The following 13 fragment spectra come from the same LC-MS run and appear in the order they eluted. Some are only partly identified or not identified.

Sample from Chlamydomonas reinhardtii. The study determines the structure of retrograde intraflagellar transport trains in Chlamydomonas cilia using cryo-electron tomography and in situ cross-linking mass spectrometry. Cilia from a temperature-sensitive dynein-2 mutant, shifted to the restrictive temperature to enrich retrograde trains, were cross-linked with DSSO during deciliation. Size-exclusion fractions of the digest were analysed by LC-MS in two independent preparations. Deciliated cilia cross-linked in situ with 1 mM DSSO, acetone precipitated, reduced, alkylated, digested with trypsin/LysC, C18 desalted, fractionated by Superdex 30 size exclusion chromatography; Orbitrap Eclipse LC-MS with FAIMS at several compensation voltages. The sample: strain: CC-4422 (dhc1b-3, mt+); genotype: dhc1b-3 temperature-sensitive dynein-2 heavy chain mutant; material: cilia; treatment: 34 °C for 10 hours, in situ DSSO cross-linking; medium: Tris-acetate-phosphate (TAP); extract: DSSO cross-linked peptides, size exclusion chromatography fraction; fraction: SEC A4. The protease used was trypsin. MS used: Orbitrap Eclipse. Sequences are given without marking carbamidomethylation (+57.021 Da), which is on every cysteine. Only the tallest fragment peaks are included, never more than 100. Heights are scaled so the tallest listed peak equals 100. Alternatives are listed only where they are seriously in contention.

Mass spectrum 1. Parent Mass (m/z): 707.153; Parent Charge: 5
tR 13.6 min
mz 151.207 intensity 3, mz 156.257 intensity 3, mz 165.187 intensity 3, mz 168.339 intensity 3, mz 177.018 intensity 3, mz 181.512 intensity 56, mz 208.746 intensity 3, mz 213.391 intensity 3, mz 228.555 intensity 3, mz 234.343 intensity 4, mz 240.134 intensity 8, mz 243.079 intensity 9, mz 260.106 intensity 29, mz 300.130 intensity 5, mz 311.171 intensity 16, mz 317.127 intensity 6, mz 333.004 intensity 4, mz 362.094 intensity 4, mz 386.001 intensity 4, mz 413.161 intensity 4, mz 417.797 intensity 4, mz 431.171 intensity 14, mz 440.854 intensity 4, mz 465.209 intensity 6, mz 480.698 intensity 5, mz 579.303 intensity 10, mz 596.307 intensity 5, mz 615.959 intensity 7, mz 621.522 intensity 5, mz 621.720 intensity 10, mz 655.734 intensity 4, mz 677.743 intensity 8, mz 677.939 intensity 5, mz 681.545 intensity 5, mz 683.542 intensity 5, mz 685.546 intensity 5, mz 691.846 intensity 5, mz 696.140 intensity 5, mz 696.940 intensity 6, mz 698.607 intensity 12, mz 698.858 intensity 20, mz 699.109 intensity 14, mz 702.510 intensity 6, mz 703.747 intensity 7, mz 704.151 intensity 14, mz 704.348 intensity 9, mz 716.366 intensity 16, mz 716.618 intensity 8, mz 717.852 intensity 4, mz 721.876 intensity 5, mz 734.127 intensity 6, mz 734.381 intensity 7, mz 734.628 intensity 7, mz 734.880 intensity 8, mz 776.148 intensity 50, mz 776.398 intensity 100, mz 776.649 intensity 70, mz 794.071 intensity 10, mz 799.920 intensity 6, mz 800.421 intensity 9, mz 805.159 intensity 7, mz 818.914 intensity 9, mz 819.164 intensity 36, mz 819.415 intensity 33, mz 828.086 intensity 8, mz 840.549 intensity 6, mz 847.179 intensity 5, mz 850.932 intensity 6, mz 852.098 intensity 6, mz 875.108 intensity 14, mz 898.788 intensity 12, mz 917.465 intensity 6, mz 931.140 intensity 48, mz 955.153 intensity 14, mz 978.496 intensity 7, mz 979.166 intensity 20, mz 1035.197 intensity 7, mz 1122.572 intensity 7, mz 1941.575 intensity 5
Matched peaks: 243.08 -> b2-NH3+, 260.11 -> b2+, 317.13 -> b3+, 413.16 -> b4-H2O+, 431.17 -> b4+, 579.30 -> y19+++, 703.75 -> precursor-NH3^5, 721.88 -> y16++, 794.07 -> y25+++, 799.92 -> y18++, 800.42 -> y18++ 13C, 875.11 -> y28+++, 898.79 -> y29+++, 931.14 -> y30+++, 978.50 -> y32+++
Proposed peptide: MQGNPAAAPAAATHDAALHHGVASRPAAQGASAATAGR
How sure: 90%
Calculated monoisotopic mass: 3530.7298 Da; Share of listed intensity explained: 20%; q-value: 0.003; Species: Chlamydomonas reinhardtii

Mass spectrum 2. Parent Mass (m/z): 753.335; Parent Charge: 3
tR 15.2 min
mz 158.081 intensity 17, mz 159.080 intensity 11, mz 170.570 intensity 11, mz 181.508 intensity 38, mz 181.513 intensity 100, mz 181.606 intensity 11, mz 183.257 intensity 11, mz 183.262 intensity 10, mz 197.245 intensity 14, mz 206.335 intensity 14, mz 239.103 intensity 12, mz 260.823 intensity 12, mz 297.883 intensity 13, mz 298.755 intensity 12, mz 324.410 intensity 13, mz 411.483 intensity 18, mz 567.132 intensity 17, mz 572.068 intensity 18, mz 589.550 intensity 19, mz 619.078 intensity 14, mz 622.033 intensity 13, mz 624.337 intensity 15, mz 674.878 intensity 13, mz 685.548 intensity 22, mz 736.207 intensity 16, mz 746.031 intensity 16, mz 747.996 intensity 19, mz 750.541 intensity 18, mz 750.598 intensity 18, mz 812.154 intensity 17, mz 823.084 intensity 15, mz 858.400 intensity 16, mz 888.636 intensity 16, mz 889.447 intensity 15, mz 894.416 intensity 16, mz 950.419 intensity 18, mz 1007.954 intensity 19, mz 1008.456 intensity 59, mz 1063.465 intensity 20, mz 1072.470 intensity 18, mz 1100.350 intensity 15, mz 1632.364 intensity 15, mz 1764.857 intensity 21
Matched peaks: no ion series assigned
Proposed peptide: no reliable match

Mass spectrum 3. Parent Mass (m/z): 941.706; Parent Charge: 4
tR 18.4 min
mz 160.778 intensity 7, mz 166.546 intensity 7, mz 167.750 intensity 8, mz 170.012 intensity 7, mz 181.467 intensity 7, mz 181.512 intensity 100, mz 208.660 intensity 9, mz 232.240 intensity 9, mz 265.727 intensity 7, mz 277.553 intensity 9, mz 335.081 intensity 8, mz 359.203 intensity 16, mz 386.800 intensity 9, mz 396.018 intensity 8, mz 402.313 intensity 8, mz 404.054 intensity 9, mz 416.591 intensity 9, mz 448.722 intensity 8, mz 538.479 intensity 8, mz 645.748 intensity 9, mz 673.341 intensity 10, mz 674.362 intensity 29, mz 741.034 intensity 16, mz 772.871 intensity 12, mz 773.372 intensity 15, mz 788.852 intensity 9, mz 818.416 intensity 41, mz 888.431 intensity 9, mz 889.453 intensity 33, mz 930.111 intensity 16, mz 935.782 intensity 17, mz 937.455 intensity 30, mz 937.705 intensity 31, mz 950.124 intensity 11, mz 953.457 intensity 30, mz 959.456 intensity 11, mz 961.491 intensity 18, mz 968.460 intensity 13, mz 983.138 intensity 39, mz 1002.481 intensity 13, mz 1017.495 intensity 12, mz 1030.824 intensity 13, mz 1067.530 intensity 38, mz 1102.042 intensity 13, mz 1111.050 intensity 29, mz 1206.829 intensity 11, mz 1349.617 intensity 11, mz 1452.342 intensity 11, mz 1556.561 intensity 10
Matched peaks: 359.20 -> y3+, 674.36 -> y6+, 772.87 -> y16++, 773.37 -> y16++ 13C, 818.42 -> y8+, 889.45 -> y9+, 937.46 -> precursor-NH3++++, 937.71 -> precursor-NH3++++ 13C, 959.46 -> b19-NH3++, 1017.50 -> b20++, 1030.82 -> b32+++, 1102.04 -> b22-NH3++
Proposed peptide: FKTGDVHSPHGGPSAQSPFVVSPVGDDTAAGSPFASPR
How sure: 60%

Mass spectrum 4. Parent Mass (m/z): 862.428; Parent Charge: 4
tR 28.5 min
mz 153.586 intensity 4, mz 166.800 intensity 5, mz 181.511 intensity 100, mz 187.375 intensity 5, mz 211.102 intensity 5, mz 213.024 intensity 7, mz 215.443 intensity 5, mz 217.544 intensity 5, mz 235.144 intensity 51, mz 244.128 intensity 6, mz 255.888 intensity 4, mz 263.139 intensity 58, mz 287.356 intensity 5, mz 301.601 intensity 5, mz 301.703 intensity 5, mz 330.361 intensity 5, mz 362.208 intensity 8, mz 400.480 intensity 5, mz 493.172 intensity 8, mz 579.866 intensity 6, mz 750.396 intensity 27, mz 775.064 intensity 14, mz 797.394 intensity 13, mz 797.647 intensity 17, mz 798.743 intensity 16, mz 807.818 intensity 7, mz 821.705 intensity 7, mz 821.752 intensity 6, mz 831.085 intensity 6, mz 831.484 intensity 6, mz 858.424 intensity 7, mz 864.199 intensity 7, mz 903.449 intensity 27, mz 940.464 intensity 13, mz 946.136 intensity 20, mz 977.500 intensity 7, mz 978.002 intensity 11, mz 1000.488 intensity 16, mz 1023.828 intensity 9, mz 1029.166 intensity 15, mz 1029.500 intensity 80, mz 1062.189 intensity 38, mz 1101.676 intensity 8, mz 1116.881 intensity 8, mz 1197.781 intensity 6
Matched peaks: 235.14 -> a2+, 263.14 -> b2+, 362.21 -> b3+, 750.40 -> y14++, 977.50 -> y18++, 978.00 -> y18++ 13C, 1029.17 -> y28+++, 1062.19 -> y29+++
Proposed peptide: VYVSYQGQEAPRDPIEDGPGLPDRDIVEGFK
How sure: 60%

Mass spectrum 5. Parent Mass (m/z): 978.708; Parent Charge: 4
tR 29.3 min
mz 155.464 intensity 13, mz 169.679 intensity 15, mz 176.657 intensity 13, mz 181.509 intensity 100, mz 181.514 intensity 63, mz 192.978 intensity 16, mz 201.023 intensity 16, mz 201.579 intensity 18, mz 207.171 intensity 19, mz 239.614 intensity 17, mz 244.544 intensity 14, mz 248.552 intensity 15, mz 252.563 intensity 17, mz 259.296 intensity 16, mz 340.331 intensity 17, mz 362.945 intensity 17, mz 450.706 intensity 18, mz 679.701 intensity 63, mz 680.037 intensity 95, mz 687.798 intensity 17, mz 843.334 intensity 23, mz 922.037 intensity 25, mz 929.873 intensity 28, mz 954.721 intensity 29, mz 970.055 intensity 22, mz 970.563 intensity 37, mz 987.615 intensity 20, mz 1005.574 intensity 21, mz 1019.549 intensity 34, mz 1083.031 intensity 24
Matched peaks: no ion series assigned
Proposed peptide: unassigned

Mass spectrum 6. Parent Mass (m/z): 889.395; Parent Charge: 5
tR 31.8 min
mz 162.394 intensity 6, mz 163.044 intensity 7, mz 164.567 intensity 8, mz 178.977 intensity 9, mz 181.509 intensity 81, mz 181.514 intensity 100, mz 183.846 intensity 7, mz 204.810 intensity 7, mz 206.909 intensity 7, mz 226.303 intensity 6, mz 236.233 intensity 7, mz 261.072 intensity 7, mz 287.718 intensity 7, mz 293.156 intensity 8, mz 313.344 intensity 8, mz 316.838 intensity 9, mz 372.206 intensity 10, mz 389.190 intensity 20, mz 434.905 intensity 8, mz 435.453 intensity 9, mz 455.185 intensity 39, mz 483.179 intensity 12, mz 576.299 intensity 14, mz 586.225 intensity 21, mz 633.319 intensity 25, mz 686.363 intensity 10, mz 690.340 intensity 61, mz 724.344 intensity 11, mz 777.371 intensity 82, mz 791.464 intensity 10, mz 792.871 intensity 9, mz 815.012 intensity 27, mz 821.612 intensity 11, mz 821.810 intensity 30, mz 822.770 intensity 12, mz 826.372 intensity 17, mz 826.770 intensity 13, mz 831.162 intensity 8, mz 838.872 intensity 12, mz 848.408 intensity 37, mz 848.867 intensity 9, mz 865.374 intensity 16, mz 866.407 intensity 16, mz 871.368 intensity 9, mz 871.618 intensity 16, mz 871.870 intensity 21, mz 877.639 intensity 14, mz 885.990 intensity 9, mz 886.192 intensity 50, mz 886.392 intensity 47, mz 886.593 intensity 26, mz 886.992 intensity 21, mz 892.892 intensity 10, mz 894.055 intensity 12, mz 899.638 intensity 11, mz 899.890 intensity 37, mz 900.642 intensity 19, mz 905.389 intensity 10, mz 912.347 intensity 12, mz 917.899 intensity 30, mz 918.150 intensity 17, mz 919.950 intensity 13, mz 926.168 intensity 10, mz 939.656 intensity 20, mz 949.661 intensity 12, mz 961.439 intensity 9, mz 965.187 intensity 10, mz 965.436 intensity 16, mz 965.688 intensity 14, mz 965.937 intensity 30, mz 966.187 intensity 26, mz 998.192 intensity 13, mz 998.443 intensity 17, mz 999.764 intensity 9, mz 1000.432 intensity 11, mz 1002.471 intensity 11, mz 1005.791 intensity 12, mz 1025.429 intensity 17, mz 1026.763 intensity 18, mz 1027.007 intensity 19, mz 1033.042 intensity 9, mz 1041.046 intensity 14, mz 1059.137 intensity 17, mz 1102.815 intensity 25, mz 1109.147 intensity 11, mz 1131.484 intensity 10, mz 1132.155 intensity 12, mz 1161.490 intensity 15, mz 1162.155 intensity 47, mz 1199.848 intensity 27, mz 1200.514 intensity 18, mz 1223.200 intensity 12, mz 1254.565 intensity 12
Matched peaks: no ion series assigned
Proposed peptide: no peptide assigned

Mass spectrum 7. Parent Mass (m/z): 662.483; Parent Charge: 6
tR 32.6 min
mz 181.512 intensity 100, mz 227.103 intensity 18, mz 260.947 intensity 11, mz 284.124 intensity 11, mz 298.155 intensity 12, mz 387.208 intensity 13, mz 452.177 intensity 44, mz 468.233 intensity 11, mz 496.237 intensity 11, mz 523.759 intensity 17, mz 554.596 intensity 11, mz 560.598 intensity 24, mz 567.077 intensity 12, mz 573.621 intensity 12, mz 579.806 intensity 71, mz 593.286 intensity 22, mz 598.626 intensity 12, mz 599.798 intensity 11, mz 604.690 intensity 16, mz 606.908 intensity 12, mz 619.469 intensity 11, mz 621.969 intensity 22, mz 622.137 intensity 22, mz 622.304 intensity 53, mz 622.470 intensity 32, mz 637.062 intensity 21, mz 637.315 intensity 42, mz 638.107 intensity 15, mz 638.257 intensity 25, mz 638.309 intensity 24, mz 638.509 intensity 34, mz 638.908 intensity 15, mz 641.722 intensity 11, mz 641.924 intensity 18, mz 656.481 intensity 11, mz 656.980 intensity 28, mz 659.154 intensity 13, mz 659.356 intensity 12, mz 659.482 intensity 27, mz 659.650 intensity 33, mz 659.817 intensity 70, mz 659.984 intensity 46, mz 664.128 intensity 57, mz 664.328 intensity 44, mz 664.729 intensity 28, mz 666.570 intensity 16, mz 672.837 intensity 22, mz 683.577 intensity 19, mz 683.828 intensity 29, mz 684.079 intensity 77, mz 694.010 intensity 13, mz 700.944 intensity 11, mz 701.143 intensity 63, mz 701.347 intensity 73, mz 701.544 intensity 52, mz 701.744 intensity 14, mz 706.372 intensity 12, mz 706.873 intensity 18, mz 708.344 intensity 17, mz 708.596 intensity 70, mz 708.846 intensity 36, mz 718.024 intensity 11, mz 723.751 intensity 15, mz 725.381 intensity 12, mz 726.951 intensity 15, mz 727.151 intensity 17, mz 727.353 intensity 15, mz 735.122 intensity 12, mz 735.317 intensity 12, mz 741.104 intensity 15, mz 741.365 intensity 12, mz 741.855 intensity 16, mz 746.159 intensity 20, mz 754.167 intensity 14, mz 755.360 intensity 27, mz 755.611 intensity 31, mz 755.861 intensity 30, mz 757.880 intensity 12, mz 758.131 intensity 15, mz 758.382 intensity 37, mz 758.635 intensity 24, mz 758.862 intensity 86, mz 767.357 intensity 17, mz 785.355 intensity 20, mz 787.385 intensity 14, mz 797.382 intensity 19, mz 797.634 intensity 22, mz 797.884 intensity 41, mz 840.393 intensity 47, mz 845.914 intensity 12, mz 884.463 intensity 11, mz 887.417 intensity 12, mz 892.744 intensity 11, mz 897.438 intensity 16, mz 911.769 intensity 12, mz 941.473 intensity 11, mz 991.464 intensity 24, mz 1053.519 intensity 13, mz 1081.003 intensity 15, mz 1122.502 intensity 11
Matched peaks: 284.12 -> internal GPE, 452.18 -> b5-H2O+, 496.24 -> b10-H2O++, 560.60 -> y15+++, 579.81 -> y10++, 621.97 -> y34^6, 622.14 -> y34^6 13C, 622.30 -> y34^6 13C2, 622.47 -> y34^6 13C3, 637.32 -> y11++, 638.26 -> b6-H2O+, 659.48 -> precursor-H2O^6, 659.65 -> precursor-NH3^6, 659.82 -> precursor-NH3^6 13C, 659.98 -> precursor-NH3^6 13C2, 664.33 -> y12-NH3++, 672.84 -> y12++, 694.01 -> y19+++, 701.35 -> y13++, 741.37 -> y21+++, 758.86 -> y14++, 787.39 -> y7-NH3+, 840.39 -> y15++, 887.42 -> y24+++, 991.46 -> b10-H2O+, 1081.00 -> b21-NH3++, 1122.50 -> b11-H2O+
Proposed peptide: EGGPEWKPAGMVADWHAASLSLYDGADPEKRAEAMAR
How sure: 90%
Calculated monoisotopic mass: 3968.8574 Da; Share of listed intensity explained: 36%; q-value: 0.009; Species: Chlamydomonas reinhardtii

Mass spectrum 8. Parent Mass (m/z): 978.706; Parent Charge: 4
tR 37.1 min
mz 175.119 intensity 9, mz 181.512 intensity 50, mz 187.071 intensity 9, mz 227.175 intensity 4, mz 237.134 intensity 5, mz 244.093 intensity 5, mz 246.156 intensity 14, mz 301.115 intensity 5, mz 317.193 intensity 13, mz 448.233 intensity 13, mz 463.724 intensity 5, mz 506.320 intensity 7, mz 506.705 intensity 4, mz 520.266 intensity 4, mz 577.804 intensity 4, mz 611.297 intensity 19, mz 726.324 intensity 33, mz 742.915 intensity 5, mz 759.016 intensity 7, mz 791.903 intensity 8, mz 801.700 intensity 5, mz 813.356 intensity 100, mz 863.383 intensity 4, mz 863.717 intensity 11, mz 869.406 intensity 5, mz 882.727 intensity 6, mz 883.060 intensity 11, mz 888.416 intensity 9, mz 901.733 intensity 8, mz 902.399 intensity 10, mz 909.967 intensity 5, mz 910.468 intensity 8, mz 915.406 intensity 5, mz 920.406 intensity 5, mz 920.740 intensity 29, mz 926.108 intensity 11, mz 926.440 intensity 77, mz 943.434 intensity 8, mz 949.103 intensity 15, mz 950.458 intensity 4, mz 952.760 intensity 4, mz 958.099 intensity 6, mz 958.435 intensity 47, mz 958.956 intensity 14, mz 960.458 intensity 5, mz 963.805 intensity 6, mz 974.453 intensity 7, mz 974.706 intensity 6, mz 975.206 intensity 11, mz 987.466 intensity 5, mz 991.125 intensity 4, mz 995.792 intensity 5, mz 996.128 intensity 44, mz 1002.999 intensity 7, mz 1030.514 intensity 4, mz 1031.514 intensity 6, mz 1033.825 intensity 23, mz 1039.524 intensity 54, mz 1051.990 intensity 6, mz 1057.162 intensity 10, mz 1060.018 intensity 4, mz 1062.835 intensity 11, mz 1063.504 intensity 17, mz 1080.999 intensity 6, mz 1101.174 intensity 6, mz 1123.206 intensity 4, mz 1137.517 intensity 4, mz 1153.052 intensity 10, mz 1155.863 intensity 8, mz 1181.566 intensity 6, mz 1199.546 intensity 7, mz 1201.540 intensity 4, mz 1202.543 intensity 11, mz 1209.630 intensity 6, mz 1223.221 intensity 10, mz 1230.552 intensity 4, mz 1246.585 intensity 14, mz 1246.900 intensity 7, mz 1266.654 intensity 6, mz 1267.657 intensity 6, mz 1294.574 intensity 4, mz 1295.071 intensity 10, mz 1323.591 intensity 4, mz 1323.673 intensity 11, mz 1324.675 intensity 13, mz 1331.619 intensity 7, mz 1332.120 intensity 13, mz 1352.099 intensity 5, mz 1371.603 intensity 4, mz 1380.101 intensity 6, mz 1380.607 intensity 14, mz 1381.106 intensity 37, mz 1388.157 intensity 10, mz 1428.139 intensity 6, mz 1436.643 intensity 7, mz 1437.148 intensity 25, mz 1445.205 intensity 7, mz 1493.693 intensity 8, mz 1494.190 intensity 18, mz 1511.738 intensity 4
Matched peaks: no ion series assigned
Proposed peptide: unknown

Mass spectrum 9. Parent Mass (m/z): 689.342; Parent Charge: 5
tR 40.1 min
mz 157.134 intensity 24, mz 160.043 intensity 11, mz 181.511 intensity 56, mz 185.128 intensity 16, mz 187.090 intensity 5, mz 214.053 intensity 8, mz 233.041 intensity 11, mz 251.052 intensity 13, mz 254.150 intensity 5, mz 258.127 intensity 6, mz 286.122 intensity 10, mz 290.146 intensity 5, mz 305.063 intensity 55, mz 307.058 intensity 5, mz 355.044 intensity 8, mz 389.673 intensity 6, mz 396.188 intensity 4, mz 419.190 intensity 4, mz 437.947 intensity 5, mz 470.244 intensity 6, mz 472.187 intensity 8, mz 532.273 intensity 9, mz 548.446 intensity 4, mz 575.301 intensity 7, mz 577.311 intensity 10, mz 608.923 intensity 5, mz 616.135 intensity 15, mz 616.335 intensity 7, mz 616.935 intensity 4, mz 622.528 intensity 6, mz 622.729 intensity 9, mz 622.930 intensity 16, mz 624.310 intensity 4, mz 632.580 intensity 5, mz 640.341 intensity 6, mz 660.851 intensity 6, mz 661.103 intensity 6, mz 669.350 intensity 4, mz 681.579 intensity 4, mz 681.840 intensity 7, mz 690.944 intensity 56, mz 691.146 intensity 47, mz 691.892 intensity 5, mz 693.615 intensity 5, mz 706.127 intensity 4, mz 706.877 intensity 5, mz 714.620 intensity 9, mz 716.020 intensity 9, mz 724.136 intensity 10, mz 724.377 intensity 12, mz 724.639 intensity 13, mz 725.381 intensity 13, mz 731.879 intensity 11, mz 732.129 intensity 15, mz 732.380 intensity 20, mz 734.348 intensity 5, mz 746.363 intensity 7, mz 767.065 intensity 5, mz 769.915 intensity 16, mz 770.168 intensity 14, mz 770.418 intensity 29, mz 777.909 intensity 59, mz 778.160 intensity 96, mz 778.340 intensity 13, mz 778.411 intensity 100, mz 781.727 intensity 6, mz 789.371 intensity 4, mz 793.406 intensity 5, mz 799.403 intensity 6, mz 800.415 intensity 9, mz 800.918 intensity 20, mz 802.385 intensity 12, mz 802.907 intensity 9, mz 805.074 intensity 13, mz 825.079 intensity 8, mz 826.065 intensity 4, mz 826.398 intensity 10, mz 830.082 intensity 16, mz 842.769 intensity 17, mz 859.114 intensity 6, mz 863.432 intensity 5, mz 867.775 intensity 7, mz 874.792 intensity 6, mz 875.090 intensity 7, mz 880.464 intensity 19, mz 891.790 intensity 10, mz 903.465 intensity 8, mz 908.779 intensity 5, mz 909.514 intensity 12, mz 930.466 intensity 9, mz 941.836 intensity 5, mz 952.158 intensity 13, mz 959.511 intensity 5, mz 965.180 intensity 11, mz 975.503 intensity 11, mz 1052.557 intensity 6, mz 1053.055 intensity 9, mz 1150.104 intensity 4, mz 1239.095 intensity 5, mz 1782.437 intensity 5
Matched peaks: no ion series assigned
Proposed peptide: not identified

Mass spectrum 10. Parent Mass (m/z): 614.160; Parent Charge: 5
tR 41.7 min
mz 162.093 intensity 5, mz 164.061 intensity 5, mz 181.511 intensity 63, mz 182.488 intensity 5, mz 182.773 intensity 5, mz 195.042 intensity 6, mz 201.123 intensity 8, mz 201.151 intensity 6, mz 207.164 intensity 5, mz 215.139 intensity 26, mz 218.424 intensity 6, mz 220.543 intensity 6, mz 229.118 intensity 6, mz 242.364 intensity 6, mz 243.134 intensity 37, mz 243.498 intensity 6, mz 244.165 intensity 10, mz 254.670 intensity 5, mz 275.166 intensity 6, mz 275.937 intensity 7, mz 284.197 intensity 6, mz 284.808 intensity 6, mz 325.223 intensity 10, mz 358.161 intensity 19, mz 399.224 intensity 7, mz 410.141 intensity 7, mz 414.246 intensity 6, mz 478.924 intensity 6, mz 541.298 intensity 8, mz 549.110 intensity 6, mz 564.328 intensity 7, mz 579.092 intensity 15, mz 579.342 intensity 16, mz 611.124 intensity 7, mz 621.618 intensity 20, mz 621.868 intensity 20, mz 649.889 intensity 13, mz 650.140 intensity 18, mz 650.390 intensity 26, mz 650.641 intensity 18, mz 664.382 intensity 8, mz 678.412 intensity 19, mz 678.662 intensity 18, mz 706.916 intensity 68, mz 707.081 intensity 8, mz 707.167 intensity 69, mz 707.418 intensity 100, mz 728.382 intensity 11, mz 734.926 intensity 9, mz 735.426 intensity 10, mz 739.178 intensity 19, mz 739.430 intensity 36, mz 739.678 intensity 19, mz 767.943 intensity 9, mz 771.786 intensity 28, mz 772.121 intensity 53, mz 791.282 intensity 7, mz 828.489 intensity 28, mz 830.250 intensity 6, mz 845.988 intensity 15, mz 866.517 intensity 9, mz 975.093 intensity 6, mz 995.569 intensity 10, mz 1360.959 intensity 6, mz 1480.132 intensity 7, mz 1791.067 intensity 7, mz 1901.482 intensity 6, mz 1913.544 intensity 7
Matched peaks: no ion series assigned
Proposed peptide: no reliable match

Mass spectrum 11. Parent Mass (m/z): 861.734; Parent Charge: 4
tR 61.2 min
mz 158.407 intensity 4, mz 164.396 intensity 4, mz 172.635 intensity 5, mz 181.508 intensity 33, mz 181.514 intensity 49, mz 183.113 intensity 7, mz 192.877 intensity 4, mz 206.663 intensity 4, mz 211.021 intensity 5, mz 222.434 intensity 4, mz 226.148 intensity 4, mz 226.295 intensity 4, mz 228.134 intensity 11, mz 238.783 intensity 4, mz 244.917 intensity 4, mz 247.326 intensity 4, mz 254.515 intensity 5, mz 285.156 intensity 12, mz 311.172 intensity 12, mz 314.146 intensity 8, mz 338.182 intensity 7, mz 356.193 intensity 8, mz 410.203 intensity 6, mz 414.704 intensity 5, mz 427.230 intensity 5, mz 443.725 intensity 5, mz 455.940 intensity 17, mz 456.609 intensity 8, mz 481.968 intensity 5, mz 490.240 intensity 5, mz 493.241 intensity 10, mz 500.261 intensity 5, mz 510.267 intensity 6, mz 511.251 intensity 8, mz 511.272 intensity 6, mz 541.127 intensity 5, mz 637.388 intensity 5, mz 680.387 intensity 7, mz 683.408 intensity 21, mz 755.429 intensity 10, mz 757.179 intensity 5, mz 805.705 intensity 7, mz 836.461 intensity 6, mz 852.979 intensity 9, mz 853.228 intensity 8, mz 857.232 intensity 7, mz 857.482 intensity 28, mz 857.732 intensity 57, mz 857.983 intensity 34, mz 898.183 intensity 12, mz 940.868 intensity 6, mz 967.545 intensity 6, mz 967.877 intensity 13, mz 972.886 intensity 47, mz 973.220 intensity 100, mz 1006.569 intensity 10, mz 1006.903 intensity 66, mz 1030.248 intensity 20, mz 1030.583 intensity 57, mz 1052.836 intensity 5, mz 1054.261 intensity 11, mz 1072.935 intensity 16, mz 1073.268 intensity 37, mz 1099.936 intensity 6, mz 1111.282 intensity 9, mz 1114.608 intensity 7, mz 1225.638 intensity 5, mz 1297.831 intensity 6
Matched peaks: 228.13 -> b2+, 285.16 -> b3+, 314.15 -> internal NGAA, 338.18 -> b4-H2O+, 356.19 -> b4+, 410.20 -> b5-NH3+, 427.23 -> b5+, 455.94 -> y12+++, 510.27 -> b6-H2O+, 511.25 -> b6-NH3+, 683.41 -> y12++, 857.23 -> precursor-H2O++++, 857.48 -> precursor-NH3++++, 857.73 -> precursor-NH3++++ 13C, 857.98 -> precursor-NH3++++ 13C2, 972.89 -> y26+++, 973.22 -> y26+++ 13C, 1006.57 -> y27+++, 1030.25 -> y28+++, 1030.58 -> y28+++ 13C, 1072.94 -> y30+++, 1073.27 -> y30+++ 13C
Proposed peptide: LNGAATPQLVELLSACLVLDPSRRPTAAQLLR
How sure: 60%

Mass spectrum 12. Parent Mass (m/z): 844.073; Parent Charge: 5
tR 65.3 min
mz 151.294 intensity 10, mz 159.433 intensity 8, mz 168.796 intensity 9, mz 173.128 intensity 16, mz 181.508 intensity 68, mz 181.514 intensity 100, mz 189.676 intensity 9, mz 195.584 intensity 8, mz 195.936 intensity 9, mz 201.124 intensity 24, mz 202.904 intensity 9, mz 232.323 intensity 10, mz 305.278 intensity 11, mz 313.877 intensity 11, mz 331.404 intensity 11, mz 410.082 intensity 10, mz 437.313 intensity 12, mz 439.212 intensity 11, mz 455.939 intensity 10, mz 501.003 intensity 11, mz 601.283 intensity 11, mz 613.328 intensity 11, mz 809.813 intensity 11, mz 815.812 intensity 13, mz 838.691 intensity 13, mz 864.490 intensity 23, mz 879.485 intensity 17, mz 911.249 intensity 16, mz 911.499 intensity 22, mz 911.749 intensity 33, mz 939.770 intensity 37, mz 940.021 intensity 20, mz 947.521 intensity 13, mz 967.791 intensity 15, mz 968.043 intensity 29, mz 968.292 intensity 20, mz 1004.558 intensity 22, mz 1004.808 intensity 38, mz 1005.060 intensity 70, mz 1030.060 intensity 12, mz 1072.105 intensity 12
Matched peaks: no ion series assigned
Proposed peptide: none found

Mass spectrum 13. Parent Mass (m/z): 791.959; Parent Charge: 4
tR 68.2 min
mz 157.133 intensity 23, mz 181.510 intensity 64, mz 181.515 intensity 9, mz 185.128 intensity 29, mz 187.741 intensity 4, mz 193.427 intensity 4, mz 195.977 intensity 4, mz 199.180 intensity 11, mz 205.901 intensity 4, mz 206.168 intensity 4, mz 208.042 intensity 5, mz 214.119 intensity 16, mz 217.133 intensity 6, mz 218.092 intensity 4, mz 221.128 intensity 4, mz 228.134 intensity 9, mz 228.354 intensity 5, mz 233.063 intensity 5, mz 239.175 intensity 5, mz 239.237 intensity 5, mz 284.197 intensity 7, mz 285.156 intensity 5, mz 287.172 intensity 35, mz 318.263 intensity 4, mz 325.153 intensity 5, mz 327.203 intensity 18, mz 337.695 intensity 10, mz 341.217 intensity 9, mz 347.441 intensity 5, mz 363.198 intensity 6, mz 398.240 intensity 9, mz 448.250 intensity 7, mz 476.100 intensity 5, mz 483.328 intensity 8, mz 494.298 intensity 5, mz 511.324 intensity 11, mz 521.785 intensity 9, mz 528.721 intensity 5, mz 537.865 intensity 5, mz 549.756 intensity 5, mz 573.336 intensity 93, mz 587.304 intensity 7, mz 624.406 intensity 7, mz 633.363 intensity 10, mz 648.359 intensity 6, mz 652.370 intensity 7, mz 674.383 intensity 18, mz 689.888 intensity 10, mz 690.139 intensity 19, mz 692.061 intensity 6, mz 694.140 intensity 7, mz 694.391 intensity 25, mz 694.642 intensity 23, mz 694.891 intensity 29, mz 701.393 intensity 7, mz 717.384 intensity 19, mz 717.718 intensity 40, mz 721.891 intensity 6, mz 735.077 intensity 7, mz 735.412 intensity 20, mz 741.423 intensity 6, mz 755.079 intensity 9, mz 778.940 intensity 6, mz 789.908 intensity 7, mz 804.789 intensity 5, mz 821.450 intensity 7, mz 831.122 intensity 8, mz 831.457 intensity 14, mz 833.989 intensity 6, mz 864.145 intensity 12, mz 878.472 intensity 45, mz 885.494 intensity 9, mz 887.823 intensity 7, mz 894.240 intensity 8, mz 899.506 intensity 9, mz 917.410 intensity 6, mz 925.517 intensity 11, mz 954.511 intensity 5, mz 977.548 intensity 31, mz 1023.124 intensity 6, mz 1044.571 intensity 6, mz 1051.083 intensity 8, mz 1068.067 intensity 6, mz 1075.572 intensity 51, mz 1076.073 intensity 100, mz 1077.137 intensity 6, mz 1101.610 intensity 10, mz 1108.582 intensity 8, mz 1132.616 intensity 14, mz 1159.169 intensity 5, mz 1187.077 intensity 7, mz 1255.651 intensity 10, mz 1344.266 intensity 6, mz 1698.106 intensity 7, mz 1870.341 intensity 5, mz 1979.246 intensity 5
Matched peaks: no ion series assigned
Proposed peptide: unknown